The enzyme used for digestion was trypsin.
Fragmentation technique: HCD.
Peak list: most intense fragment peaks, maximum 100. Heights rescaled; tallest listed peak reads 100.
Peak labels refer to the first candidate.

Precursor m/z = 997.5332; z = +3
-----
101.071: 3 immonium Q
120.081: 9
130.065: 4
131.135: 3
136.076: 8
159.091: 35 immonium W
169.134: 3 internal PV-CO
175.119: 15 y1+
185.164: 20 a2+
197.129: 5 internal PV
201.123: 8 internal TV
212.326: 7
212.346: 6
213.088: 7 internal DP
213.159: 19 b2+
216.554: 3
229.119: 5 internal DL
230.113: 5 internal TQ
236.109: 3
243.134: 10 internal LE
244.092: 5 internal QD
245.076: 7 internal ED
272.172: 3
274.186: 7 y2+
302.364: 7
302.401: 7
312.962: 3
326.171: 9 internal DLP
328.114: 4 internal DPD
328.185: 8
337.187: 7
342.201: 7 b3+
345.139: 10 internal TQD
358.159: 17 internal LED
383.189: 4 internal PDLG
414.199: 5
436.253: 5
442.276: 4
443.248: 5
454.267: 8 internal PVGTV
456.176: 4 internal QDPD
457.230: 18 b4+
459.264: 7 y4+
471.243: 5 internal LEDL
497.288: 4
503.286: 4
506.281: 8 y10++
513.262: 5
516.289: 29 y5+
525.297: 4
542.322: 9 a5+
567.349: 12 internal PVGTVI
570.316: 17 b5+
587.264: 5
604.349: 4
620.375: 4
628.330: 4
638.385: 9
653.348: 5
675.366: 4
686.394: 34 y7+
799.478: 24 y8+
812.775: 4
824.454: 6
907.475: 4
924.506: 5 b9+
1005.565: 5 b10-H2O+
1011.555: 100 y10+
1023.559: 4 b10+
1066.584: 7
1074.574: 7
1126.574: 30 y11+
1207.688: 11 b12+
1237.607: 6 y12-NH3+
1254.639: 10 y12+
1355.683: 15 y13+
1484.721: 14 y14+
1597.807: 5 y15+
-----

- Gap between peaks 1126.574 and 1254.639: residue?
  The gap equals 128.065 and corresponds to glutamine (Q), which has a residue mass of 128.059.

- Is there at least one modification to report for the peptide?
  None to report.

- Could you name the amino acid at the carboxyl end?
  That is arginine (R).

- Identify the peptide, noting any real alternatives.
  VLEDLPVGTVIAWLETQDPDLGLGGQVR
Confidence in the match: confident

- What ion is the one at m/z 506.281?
  m/z 506.281 is y10++: the last 10 residues (PDLGLGGQVR), charge 2+.

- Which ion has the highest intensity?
  For m/z 1011.555, the assignment is y10+: the last 10 residues (PDLGLGGQVR), charge 1+.

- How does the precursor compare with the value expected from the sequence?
  Error +0.6 ppm vs. calculated m/z 997.5326.

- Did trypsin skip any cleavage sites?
  Zero.